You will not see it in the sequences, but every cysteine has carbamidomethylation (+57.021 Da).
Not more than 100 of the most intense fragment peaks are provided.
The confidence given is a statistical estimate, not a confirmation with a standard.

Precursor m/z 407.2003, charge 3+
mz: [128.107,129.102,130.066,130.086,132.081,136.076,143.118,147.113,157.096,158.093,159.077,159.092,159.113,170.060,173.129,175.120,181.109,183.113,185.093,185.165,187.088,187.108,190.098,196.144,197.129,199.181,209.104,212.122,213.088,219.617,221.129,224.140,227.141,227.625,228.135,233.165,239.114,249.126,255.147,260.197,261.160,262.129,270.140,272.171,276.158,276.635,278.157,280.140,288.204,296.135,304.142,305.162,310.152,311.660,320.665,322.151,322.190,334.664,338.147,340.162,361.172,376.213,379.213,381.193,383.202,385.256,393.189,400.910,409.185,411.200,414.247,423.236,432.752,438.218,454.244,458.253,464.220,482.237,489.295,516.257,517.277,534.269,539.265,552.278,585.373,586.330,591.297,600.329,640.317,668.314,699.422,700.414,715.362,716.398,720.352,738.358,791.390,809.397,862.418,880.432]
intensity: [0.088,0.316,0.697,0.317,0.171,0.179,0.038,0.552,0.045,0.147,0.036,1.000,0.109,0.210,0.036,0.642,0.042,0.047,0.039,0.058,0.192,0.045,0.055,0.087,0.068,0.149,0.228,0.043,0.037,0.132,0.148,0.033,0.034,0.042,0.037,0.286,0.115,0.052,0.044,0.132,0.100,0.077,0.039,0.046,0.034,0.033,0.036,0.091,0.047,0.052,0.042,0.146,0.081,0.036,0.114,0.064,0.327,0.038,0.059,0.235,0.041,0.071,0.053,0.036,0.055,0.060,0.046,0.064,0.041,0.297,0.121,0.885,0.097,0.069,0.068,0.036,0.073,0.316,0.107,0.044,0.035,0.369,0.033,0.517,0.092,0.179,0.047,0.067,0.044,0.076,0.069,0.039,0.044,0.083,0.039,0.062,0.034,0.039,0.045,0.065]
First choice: TTHAAWETFR 0.99
Formula: C55H78N16O16; Precursor error: +0.7 ppm; Bond coverage: 7 of 9; Observed mass: 1218.579 Da; Order taken from the database: T1-H3
Fragment matches: 159.092: imm W, 423.236: y(3), 175.120: y(1), 552.278: y(4), 534.269: y(4)-18, 322.190: y(2), 482.237: b(5), 411.200: b(4), 340.162: b(3), 209.104: internal HA, 221.129: internal TF-28, 158.093: y(1)-17, 305.162: y(2)-17, 239.114: internal TH, 280.140: internal HAA, 310.152: internal THA, 668.314: b(6), 454.244: a(5), 880.432: y(7), 322.151: b(3)-18, 738.358: y(5), 383.202: a(4), 249.126: internal TF, 393.189: b(4)-18, 862.418: y(7)-18, 212.122: y(3)(2+), 181.109: internal HA-28, 361.172: y(5)-17(2+), 720.352: y(5)-18, 185.093: b(2)-18, 809.397: y(6), 334.664: b(6)(2+), 791.390: y(6)-18

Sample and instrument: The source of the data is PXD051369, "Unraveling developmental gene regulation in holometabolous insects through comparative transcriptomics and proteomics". Source species: Bombyx mori. Proteolytic enzyme: trypsin. The fragmentation method was HCD, and the measurements were made on Orbitrap Exploris 480.